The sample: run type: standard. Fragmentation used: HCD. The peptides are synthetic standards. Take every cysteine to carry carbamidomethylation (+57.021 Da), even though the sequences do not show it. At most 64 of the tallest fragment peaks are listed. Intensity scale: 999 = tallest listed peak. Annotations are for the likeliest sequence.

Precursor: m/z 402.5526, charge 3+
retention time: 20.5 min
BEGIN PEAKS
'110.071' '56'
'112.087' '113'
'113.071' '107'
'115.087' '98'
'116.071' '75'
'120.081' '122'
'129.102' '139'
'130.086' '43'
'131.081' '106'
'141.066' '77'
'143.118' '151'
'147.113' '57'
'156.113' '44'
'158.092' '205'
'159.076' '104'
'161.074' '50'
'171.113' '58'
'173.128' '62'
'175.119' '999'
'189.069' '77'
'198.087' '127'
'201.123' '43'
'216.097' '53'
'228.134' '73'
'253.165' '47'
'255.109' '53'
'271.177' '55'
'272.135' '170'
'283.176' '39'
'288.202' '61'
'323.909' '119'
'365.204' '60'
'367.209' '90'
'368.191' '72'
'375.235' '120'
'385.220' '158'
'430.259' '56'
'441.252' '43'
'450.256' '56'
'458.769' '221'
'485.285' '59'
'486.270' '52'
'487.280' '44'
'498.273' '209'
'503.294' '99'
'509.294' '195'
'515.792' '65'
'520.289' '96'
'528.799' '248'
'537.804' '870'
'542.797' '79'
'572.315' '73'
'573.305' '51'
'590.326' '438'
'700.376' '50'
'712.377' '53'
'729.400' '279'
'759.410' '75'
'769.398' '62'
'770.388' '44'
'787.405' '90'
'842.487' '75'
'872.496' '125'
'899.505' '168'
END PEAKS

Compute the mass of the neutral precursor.
1204.636 Da = 3 × (m/z − 1.00728).

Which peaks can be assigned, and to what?
y1 +R (175.119), y2 +L (288.202), y3 +S (375.235), y4 +Q (503.294), y5 +S (590.326), y7²⁺ +LR (430.259), y8²⁺ +G (458.769), y9²⁺ +T (509.294), y10²⁺ +G (537.804), b2 +MG (189.069), y1-NH3 (158.092), y2-NH3 (271.177), y4-H2O (485.285), y4-NH3 (486.270), y5-H2O (572.315), y6-NH3 (729.400), y6-NH3²⁺ (365.204), y7-NH3 (842.487), y8-NH3 (899.505), y8-NH3²⁺ (450.256), y10-H2O²⁺ (528.799), a2 (161.074), int GT-CO (131.081), int GT-H2O (141.066), int GL-CO (143.118), int GT (159.076), int GL (171.113), int SL-CO (173.128), int SQ-H2O (198.087), int SL (201.123), int SQ (216.097), R-NH3 immonium (112.087)

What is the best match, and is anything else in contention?
MGTGLRSQSLR
Probability correct: 99%
Runners-up: none